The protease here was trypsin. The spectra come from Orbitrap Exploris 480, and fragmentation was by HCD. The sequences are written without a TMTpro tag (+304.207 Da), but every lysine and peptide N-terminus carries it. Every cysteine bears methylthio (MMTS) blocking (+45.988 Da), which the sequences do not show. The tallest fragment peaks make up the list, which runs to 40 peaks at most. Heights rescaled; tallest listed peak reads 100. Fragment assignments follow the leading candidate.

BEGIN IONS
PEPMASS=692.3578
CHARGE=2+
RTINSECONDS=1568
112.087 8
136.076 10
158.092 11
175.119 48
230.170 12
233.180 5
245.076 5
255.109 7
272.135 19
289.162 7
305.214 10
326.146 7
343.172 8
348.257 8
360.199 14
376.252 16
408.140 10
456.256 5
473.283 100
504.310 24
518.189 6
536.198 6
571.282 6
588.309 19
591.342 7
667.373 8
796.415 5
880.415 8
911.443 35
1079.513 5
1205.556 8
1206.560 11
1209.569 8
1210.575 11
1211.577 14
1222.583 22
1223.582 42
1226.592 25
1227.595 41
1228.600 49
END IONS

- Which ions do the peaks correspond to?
  473.283 (y4), 175.119 (y1), 911.443 (b5), 504.310 (b2), 272.135 (y2-NH3), 588.309 (y5), 376.252 (b1), 360.199 (y3), 158.092 (y1-NH3), 305.214 (cleaved tag), 408.140 (internal-YED), 136.076 (imm Y), 880.415 (y7), 348.257 (a1), 343.172 (y3-NH3), 112.087 (imm R-NH3), 667.373 (b3), 289.162 (y2), 536.198 (internal-QYED), 571.282 (y5-NH3), 796.415 (b4), 456.256 (y4-NH3), 245.076 (internal-ED)

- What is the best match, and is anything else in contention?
  1) AQYEDIANR (99%)

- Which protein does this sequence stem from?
  Keratin, type II cytoskeletal 75 (KRT75, O95678), residues 325 to 333 (shared; other genes: 1).

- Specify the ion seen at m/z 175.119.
  Assignment for m/z 175.119: y1, i.e. the last residue (R), charge 1+.

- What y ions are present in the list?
  y1, y2, y3, y4, y5 and y7.